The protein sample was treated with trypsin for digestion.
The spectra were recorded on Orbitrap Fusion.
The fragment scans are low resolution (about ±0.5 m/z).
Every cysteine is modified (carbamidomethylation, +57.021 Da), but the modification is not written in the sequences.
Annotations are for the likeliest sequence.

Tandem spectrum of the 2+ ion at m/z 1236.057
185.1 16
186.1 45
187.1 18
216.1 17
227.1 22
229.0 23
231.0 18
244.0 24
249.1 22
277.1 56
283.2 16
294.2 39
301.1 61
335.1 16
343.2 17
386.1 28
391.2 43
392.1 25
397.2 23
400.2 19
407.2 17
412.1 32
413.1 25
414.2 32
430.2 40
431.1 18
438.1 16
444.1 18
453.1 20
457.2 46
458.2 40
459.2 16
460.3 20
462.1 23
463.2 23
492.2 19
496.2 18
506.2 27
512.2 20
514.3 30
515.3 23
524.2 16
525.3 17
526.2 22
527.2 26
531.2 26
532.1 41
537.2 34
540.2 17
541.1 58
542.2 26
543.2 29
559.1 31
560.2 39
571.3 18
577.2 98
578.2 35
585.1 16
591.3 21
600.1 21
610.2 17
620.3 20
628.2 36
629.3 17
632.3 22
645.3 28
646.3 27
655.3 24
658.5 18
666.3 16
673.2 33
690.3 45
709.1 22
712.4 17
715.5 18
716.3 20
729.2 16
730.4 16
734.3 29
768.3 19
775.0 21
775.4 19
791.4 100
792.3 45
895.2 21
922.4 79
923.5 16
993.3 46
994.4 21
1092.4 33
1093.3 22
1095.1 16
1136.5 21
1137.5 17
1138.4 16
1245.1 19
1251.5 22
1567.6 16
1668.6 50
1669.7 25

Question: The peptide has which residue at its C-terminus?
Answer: Lysine (K).

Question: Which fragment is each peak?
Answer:
ion	m/z
a(2)	249.1
b(2)	277.1
y(2)	294.2
b(3)	391.2
b(4)-H2O	444.1
y(3)	457.2
b(4)	462.1
b(5)-H2O	559.1
b(5)-NH3	560.2
b(5)	577.2
b(5) 13C	578.2
y(4)	620.3
b(6)-NH3	673.2
b(6)	690.3
y(5)-H2O	716.3
y(5)	734.3
a(7)	775.4
y(6)	791.4
y(6) 13C	792.3
y(7)	922.4
y(7) 13C	923.5
y(8)	993.3
y(8) 13C	994.4
y(9)	1092.4
y(9) 13C	1093.3
y(14)	1567.6
y(15)	1668.6
y(15) 13C	1669.7

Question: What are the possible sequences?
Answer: FENADIITDSDSAVAMGNYYFK
ID confidence: confident
Lower-ranked matches: none in contention

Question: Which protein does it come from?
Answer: Phosphoribosyl-AMP cyclohydrolase (Tery_2918, Q110I9), residues 117 to 138.

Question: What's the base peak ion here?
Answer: The peak at m/z 791.4 is y(6): the last 6 residues (GNYYFK), charge 1+.

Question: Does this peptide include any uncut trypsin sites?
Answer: None were missed.

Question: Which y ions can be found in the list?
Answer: y2, y3, y4, y5, y6, y7, y8, y9, y14 and y15.